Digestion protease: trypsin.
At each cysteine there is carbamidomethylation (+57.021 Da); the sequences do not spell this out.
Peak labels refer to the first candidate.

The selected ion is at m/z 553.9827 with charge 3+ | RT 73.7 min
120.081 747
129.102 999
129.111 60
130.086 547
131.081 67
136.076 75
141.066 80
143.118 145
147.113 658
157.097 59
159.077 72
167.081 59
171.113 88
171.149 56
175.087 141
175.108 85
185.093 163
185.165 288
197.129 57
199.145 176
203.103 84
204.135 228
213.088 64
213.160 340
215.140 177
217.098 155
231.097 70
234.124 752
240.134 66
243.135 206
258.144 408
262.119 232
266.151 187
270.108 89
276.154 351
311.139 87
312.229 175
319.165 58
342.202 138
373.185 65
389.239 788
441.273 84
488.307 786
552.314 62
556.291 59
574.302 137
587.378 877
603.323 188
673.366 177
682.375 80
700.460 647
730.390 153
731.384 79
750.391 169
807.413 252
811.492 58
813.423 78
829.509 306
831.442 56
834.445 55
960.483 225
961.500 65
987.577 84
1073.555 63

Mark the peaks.
- imm(F), 120.08
- y1-H2O, 129.10
- y1-NH3, 130.09
- internal-GT-CO, 131.08
- internal-GT-H2O, 141.07
- y1, 147.11
- internal-VG, 157.10
- internal-GT, 159.08
- internal-PS-H2O, 167.08
- internal-VV-CO, 171.15
- internal-PS, 185.09
- internal-LV-CO, 185.17
- internal-VV, 199.15
- internal-TE-CO, 203.10
- internal-TE-H2O, 213.09
- internal-LV, 213.16
- internal-EL-CO, 215.14
- internal-TE, 231.10
- a2, 234.12
- internal-EL, 243.14
- y2-H2O, 258.14
- b2, 262.12
- y2, 276.15
- internal-LVV, 312.23
- internal-ELV, 342.20
- b3-NH3, 373.19
- y3, 389.24
- internal-ELVV, 441.27
- y4, 488.31
- b5-H2O, 556.29
- b5, 574.30
- y5, 587.38
- b6, 673.37
- y6, 700.46
- b7, 730.39
- b7 M+1, 731.38
- y7-H2O, 811.49
- b8-H2O, 813.42
- y7, 829.51
- b8, 831.44
- b9, 960.48
- b9 M+1, 961.50
- y9, 987.58
- b10, 1073.56

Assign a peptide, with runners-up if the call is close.
NFKPSVGTELVVLEK
Certainty: almost certain, 99%